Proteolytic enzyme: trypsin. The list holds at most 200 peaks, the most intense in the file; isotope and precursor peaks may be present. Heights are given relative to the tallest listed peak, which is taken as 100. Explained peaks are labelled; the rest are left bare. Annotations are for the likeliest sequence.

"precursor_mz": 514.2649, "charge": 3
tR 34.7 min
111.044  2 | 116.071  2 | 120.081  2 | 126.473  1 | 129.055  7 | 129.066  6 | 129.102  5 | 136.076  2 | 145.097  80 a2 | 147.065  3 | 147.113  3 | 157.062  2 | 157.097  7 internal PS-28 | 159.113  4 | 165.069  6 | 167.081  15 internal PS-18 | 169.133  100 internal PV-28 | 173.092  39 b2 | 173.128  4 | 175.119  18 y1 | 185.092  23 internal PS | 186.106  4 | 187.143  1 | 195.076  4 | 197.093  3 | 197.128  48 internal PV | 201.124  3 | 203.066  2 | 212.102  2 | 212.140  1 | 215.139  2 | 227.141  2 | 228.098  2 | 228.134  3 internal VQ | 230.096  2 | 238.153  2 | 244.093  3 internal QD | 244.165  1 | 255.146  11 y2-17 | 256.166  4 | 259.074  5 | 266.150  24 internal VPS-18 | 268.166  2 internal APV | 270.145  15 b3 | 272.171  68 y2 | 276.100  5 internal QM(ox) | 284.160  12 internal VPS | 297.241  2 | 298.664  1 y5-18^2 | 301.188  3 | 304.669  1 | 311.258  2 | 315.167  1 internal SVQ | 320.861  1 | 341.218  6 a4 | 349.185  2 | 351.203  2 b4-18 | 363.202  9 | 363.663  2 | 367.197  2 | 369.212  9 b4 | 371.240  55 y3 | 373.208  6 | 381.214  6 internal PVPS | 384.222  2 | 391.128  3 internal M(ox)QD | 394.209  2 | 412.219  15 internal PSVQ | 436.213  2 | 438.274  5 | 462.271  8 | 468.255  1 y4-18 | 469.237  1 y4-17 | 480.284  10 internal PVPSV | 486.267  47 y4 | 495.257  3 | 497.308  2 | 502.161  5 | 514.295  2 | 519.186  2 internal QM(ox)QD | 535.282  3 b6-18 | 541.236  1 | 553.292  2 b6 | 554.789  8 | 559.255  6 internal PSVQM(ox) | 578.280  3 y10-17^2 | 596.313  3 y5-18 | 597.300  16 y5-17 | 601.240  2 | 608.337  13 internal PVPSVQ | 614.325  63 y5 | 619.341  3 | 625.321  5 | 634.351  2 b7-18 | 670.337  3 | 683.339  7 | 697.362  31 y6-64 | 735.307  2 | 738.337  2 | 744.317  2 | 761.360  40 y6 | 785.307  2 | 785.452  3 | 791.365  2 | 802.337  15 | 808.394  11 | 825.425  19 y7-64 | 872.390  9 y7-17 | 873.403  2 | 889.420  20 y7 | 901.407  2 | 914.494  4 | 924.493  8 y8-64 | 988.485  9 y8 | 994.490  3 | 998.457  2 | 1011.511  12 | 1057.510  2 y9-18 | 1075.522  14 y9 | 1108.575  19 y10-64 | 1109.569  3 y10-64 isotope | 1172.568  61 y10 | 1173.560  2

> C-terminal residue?
It is arginine (R).

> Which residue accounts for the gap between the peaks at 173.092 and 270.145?
A difference of 97.053 is observed; it matches proline (P), residue mass 97.053.

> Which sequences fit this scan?
TAPVPSVQM(ox)QDVPR, 99%

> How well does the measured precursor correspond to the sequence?
The calculated m/z equals 514.2645; accordingly, the error equals +0.9 ppm.